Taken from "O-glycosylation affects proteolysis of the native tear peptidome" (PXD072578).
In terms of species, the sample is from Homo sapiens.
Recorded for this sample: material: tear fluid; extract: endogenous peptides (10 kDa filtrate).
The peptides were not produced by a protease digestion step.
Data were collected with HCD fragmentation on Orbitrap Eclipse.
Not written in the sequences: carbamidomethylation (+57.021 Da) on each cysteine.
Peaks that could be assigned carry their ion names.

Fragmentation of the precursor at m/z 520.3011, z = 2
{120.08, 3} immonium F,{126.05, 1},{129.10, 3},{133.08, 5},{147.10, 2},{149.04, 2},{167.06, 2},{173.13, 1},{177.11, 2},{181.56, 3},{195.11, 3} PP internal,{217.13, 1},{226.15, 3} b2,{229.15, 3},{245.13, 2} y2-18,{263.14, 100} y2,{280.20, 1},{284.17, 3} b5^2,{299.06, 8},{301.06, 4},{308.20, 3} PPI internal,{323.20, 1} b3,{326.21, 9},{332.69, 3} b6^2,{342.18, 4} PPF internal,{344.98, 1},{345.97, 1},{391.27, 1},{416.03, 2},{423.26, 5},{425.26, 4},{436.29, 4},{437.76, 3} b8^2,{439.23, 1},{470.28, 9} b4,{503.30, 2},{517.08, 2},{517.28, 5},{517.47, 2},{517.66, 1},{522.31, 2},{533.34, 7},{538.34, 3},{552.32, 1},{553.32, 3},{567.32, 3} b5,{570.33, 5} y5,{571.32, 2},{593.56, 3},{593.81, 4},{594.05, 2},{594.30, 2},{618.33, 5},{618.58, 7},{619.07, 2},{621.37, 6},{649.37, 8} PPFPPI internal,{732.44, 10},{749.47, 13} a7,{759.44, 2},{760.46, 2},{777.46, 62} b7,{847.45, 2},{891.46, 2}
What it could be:
1. KPPFPPIPF - 99%
Molecular formula: C55H78N10O10 | Theoretical neutral mass: 1038.5902 Da | Cleavages seen: 7 of 8 | From protein: Opiorphin prepropeptide (OPRPN, Q99935) | Species: Homo sapiens | Precursor neutral mass: 1038.588 Da | Stretches of unproven order: K1-P2